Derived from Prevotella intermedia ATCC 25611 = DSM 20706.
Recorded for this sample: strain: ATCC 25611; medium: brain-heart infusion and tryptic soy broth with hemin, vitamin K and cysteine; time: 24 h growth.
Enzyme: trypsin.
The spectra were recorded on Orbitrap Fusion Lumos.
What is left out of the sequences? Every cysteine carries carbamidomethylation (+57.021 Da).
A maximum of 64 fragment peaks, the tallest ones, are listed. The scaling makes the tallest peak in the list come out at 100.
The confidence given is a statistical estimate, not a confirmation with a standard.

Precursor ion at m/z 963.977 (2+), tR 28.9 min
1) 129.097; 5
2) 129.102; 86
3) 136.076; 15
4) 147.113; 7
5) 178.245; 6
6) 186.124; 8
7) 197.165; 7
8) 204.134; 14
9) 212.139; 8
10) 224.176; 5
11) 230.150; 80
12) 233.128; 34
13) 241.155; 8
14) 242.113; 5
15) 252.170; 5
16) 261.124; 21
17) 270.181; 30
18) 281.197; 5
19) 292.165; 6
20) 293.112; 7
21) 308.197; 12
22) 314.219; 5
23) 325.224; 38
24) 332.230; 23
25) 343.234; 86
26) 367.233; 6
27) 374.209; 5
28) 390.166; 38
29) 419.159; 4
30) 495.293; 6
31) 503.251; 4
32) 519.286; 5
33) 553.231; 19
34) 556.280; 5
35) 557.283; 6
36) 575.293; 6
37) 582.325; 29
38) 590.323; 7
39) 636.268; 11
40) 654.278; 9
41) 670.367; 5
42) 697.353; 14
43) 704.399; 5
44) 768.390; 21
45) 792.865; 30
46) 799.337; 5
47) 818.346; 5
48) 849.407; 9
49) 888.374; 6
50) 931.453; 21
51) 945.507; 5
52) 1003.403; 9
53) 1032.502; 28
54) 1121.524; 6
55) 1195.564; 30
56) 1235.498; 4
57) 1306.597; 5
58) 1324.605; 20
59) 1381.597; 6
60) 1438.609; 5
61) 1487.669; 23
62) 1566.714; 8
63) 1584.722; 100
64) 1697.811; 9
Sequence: TKLPYEYTYADSYKGK, 99%
Intensity explained: 81%
Backbone bonds with an ion: 14 of 15
Neutral mass: 1925.939 Da
Order not shown by the fragments: T1-K2
Peak labels:
  1584.722 y13
  129.102 y1-H2O
  343.234 b3
  230.150 b2
  390.166 int PYE
  325.224 b3-H2O
  233.128 int PY-CO
  1195.564 y10
  792.865 y13(2+)
  582.325 y5
  1032.502 y9
  332.230 y3
  1487.669 y12
  261.124 int PY
  768.390 y7
  931.453 y8
  1324.605 y11
  553.231 int PYEY
  136.076 imm Y
  697.353 y6
  204.134 y2
  849.407 y14(2+)
  654.278 int PYEYT
  1697.811 y14
  212.139 b2-H2O
  186.124 y2-H2O
  1566.714 y13-H2O
  147.113 y1
  293.112 int YE
  292.165 int YK
  495.293 y4
  374.209 int LPY
  314.219 y3-H2O
  1306.597 y11-H2O
  503.251 int LPYE